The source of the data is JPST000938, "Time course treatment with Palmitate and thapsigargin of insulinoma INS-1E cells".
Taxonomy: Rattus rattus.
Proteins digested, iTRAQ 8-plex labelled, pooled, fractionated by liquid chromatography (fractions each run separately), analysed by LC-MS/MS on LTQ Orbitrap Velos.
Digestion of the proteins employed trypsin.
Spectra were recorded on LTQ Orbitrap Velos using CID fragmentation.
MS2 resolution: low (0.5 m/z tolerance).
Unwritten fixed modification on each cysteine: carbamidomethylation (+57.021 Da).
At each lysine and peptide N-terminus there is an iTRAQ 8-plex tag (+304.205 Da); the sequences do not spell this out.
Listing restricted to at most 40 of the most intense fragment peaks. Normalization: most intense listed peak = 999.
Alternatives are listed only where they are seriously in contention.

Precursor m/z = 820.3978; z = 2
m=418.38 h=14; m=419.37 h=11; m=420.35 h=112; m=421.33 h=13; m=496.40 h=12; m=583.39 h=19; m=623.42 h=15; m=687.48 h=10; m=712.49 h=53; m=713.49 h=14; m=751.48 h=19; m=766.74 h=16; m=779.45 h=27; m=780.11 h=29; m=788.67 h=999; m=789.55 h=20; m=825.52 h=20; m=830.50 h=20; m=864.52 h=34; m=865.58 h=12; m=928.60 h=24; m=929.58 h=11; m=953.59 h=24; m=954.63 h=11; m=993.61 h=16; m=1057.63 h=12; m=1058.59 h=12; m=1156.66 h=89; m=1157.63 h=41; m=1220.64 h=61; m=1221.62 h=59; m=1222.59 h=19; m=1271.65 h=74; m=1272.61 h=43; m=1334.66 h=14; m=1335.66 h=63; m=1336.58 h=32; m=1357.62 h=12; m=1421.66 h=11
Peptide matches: {"DYELQTM(ox)TYR": "90%"}
Chemical formula: C64[13C]7H110N17[15N]O24S
Calculated mass: 1638.7866 Da
Precursor error: -3.4 ppm
Bond coverage: 4 of 9
From protein: Dystonin (Dst, A0A8I5ZQD4)
Protein positions: 1541-1550
Precursor neutral mass: 1638.781 Da
Residues the ladder does not order: Y2-E3, T6-R10
Peak labels: 420.35 [b1], 1220.64 [y9], 1221.62 [y9 isotope], 712.49 [b3], 953.59 [b5], 928.60 [y7], 825.52 [b4], 713.49 [b3 isotope], 929.58 [y7 isotope], 954.63 [b5 isotope]